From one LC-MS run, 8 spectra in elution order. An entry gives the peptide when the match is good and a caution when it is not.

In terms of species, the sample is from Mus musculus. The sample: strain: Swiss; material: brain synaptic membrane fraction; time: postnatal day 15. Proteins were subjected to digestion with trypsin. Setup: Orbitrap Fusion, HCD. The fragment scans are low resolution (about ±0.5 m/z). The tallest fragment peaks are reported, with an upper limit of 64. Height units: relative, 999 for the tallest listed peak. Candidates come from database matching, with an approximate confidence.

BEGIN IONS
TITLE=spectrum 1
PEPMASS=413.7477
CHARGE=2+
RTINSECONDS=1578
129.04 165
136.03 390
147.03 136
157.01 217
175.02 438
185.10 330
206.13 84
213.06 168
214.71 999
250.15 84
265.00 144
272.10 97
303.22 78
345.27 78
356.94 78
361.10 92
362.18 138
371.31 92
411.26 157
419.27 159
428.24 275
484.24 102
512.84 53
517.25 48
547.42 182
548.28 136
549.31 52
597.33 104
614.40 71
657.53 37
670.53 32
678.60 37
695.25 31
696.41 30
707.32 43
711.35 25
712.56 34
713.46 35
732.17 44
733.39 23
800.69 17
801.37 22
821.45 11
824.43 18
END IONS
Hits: no confident match

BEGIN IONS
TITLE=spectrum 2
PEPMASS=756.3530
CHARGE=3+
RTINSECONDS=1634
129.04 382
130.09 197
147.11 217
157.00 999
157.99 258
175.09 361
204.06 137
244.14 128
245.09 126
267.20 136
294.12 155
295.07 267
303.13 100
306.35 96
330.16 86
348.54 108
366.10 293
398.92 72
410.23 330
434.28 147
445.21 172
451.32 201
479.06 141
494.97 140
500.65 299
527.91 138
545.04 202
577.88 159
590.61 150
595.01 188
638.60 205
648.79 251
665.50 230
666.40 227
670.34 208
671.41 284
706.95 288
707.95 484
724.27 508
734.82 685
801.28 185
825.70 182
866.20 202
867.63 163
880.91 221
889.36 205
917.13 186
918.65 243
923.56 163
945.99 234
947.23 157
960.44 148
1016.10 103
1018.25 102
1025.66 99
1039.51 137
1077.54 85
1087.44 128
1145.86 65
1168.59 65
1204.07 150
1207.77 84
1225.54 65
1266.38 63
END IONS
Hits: none found

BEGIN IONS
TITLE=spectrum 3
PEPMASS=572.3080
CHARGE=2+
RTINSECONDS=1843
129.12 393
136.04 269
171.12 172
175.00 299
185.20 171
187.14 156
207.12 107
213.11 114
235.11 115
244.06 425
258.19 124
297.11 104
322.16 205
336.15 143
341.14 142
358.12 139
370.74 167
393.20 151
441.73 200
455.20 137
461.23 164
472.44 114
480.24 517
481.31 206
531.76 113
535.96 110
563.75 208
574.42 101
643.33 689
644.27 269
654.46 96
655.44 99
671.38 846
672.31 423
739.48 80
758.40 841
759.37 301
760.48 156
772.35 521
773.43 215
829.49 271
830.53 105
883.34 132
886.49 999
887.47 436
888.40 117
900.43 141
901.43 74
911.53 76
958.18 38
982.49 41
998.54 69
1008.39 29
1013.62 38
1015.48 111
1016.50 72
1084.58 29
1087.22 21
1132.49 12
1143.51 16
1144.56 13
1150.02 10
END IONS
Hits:
1) SGLGASPLQSAR [near certain, 98%]
Modified residues: none
Precursor mass error: -2.6 ppm
Share of listed intensity explained: 45%
From protein: AMP deaminase 2 (Ampd2, Q9DBT5)
Protein's organism: Mus musculus
Identified fragments: 175.00 -> y1 | 258.19 -> b3 | 297.11 -> b4-H2O | 336.15 -> y6++ | 358.12 -> a5 | 370.74 -> y7-H2O++ | 455.20 -> b6-H2O | 461.23 -> y4 | 574.42 -> y5 | 671.38 -> y6 | 672.31 -> y6 iso1 | 758.40 -> y7 | 759.37 -> y7 iso1 | 829.49 -> y8 | 830.53 -> y8 iso1 | 886.49 -> y9 | 887.47 -> y9 iso1 | 982.49 -> y10-NH3

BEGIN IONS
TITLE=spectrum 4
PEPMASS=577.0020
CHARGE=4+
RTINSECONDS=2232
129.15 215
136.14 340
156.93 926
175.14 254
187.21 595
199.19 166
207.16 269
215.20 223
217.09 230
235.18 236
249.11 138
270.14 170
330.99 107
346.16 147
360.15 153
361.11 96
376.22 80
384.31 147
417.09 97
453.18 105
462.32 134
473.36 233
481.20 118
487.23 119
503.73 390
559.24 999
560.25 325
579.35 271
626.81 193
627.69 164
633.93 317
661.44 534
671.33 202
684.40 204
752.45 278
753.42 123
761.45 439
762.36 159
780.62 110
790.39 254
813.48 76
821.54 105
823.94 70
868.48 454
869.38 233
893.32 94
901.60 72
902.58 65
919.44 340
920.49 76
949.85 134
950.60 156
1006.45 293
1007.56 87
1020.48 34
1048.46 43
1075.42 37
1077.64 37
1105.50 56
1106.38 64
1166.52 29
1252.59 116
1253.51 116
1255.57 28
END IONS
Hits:
1) VSAFDSNDSNSEDSSFLEAQR [toss-up, 40%]
Identified fragments: 175.14 -> y1 | 187.21 -> b2 | 579.35 -> a6 | 893.32 -> y16++ or b17-H2O++ | 1020.48 -> b10-NH3 | 1106.38 -> b11-H2O

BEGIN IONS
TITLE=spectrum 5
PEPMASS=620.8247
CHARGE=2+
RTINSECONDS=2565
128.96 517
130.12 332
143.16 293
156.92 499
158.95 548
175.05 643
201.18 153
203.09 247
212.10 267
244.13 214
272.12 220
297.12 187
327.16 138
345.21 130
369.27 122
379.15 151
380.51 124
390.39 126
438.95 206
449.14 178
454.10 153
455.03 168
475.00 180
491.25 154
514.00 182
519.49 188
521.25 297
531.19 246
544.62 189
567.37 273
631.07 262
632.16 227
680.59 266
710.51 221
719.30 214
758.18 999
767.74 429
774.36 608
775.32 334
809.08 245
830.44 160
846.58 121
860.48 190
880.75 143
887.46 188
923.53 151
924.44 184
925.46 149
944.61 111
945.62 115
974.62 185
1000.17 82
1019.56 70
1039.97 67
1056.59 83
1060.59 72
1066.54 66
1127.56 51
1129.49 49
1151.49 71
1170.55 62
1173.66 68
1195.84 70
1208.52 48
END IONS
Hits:
1) AAGPGLGSVAMGPR [likely, 75%]
Identified fragments: 143.16 -> b2 | 175.05 -> y1 | 272.12 -> y2 | 297.12 -> b4 | 449.14 -> b6-H2O | 521.25 -> y11++ | 531.19 -> y5 | 774.36 -> y8 | 775.32 -> y8 iso1 | 887.46 -> y9 | 944.61 -> y10 | 1066.54 -> b13 | 1151.49 -> y13-H2O

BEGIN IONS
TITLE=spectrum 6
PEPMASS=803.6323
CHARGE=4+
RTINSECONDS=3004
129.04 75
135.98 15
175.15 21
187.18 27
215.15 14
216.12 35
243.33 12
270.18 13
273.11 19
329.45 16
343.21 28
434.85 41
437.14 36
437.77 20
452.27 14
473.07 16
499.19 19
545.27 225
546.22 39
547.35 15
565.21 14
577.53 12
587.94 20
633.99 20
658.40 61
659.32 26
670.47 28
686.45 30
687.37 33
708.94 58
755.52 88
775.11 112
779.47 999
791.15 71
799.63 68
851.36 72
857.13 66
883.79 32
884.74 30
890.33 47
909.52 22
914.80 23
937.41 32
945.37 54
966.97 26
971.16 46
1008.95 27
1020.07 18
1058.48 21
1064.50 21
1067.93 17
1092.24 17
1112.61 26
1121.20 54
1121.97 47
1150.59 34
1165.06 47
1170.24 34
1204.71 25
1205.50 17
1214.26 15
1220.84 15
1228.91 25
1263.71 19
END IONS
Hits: no peptide assigned

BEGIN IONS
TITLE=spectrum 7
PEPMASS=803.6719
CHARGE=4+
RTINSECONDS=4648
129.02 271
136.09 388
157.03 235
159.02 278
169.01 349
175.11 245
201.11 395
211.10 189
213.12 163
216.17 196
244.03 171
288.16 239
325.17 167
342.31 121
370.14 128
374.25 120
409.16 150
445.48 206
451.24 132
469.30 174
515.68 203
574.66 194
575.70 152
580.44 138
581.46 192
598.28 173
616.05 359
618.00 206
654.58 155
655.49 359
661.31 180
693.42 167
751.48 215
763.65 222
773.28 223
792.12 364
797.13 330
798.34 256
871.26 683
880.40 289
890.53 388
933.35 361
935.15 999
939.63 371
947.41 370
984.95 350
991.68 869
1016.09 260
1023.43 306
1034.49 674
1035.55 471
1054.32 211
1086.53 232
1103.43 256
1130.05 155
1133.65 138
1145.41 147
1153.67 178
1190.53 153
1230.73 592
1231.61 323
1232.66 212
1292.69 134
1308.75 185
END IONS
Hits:
1) GASATVLEETRKETAPVQLPVSGPELAAMMK [very likely, 90%]
Modified residues: none
Precursor mass error: -1.4 ppm
Share of listed intensity explained: 42%
Identified fragments: 129.02 -> b2 | 216.17 -> b3 | 370.14 -> b5-H2O | 409.16 -> y3 | 469.30 -> b6-H2O | 616.05 -> y12++ | 773.28 -> b15++ | 871.26 -> b17++ | 890.53 -> y8 | 935.15 -> b18++ | 947.41 -> y9 | 984.95 -> y19++ | 991.68 -> b19++ | 1034.49 -> y10 | 1035.55 -> y10 iso1 | 1133.65 -> y11 | 1230.73 -> y12 | 1231.61 -> y12 iso1

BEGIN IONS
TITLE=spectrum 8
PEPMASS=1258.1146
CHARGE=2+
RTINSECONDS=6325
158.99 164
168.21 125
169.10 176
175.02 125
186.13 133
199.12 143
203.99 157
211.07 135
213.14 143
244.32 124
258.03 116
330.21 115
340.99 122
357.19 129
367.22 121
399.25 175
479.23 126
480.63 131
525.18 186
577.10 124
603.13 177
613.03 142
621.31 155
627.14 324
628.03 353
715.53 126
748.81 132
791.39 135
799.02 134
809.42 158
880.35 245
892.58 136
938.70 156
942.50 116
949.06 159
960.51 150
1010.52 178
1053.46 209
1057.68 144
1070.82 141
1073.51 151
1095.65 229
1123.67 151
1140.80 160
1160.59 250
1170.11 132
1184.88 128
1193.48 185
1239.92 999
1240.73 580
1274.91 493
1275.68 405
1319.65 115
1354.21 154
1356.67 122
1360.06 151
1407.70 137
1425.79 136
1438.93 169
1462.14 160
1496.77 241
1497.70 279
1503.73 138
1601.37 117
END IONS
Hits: none found